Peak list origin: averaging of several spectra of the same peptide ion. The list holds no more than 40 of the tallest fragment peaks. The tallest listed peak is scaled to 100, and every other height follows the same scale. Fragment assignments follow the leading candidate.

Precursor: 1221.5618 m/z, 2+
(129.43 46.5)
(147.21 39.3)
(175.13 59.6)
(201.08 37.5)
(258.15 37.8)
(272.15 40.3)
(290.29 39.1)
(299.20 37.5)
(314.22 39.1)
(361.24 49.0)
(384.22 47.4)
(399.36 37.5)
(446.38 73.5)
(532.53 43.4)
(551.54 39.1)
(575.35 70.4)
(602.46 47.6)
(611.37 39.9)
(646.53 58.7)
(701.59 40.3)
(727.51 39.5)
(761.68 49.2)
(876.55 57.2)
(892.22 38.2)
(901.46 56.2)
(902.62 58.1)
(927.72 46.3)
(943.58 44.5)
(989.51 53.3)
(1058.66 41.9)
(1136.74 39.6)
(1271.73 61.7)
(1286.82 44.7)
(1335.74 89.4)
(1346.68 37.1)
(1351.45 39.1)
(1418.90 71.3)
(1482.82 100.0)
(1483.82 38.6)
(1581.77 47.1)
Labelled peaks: [(147.21, "y1+ +K"), (446.38, "y4+ +GLE"), (575.35, "y5+ +E"), (646.53, "y6+ +A"), (761.68, "y7+ +D"), (876.55, "y8+ +D"), (989.51, "y9+ +I"), (1136.74, "y10+ +M(+15.99)"), (1335.74, "y12+ +AQ"), (1482.82, "y13+ +F"), (1581.77, "y14+ +V"), (290.29, "b3+ +TMG"), (361.24, "b4+ +A"), (272.15, "b3-H2O+"), (943.58, "b10-NH3+"), (1483.82, "y13+ isotope")]
Call: TMGATGDINVFAQM(+15.99)IDDAEGLEK, probability 99%
Monoisotopic mass: 2441.1090 Da
Matched intensity: 45%

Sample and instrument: The biological material was derived from Zea mays. The method of fragmentation was HCD. Fragment m/z values are accurate only to about 0.5.